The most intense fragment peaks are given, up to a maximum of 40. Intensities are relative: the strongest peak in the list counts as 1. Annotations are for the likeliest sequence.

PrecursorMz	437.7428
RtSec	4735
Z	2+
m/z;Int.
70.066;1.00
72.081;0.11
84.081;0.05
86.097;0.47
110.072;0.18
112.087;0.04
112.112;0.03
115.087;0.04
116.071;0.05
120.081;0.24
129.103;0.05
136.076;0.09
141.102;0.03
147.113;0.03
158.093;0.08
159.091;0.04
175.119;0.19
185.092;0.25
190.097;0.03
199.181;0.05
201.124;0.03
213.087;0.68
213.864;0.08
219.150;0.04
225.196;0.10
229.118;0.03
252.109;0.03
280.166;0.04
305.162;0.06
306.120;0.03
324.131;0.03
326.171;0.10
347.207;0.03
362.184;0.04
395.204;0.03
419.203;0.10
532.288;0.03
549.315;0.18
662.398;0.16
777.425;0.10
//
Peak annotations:
mz,ion
70.066,P immonium
86.097,L/I immonium
112.087,R-NH3 immonium
120.081,F immonium
158.093,y1-NH3
175.119,y1
185.092,a2
201.124,int. DL-CO
213.087,b2
229.118,int. DL
305.162,y2-NH3
326.171,b3
362.184,y3-NH3
419.203,y4-NH3
532.288,y5-NH3
549.315,y5
662.398,y6
777.425,y7
Candidate peptides:
1. PDLIGGFR 0.95
Formula: C40H63N11O11
Precursor error: +0.2 ppm
Share of listed intensity explained: 76%
Cleavages seen: 4 of 7
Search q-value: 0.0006
Cleavage: one end was not made by the enzyme
Residues the ladder does not order: I4-F7

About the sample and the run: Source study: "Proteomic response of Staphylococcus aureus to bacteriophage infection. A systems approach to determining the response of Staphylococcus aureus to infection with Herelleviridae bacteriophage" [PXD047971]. The sample under study is from Staphylococcus aureus. Recorded for this sample: strain: SA191REV (sequence type 239); material: cells; medium: LB. Enzymatic digestion was performed using trypsin. Instrument for these spectra: Q Exactive HF.